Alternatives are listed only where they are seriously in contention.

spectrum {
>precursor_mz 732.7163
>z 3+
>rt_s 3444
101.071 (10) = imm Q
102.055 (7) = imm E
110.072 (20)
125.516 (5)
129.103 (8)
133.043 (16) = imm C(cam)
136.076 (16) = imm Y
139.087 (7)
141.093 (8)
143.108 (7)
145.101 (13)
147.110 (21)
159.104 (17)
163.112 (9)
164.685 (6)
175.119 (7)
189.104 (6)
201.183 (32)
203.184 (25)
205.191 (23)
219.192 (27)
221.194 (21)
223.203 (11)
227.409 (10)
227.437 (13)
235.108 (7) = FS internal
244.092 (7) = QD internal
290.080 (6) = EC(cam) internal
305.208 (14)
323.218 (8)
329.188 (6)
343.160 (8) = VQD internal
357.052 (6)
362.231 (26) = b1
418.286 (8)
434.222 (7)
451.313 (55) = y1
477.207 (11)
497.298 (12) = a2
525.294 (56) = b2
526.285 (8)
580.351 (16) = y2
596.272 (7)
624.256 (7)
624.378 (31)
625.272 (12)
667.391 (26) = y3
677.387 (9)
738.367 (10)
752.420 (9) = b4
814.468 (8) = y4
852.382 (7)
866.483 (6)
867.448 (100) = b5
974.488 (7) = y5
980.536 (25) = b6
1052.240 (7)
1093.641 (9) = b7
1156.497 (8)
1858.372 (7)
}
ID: (itraq8)-GYVQDLLEC(cam)FSEK(itraq8)
Confidence: confident, 99%
Next best: none in contention
PTMs: an iTRAQ 8-plex tag on the N-terminus, carbamidomethylation on C9 and an iTRAQ 8-plex tag on K13; Molecular formula: C84[13C]14H154N22[15N]2O30S; Precursor mass error: -5.6 ppm; Matched intensity: 47%; Bond coverage: 11 of 12; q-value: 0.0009; Residues whose order the peaks leave open: V3-Q4

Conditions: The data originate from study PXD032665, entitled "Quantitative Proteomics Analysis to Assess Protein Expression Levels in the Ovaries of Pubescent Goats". Sample organism: Capra hircus. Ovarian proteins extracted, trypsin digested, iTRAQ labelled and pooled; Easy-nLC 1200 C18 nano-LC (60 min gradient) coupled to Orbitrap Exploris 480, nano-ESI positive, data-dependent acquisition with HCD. Sample details: strain: Anhui white goat; material: ovary; itraq mix: prepubertal and pubertal ovaries. Protease used: trypsin.